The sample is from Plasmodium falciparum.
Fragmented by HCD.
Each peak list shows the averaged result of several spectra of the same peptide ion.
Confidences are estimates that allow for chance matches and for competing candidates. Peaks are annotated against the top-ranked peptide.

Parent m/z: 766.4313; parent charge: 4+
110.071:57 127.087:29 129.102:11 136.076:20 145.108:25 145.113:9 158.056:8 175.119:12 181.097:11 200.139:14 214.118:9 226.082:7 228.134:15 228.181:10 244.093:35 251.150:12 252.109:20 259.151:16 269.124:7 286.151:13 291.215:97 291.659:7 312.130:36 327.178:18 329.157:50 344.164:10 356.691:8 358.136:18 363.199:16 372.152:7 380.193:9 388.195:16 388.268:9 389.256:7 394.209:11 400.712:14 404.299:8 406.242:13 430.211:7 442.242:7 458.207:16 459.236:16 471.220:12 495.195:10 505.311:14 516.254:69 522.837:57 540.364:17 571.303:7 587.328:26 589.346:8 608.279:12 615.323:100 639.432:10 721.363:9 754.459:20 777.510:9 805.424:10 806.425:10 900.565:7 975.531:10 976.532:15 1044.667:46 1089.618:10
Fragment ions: 291.22 -> y1 +K(itraq4); 406.24 -> y2 +D; 505.31 -> y3 +V; 777.51 -> y4 +K(itraq4); 389.26 -> y4²⁺; 1044.67 -> y7 +PGI; 522.84 -> y7²⁺; 259.15 -> b1 +(itraq4)-N; 388.20 -> b2 +E; 459.24 -> b3 +A; 516.25 -> b4 +G; 615.32 -> b5 +V; 587.33 -> a5; 200.14 -> NL-CO internal; 214.12 -> VN internal; 226.08 -> NE-H2O internal; 228.13 -> NL internal; 244.09 -> NE internal; 251.15 -> LH internal; 252.11 -> HN internal; 344.16 -> VPM(ox) internal; 358.14 -> NEN internal; 458.21 -> PM(ox)VN internal; 471.22 -> NENI internal; 495.20 -> HNEN internal; 540.36 -> PGIK(itraq4) internal; 639.43 -> PGIK(itraq4)V internal; 754.46 -> PGIK(itraq4)VD internal; 110.07 -> imm(H); 145.11 -> intact tag
Proposed peptide: (itraq4)-NEAGVPM(ox)VNLLHNENIIPGIK(itraq4)VDK(itraq4) (90%)
Modified residues: an iTRAQ 4-plex tag on the N-terminus, oxidation on M7, an iTRAQ 4-plex tag on K21 and an iTRAQ 4-plex tag on K24; Explained intensity: 64%; Cleavages seen: 10 of 23; Source protein: Fructose-bisphosphate aldolase (FBPA, Q7KQL9); Residues: 93-116; Organism: Plasmodium falciparum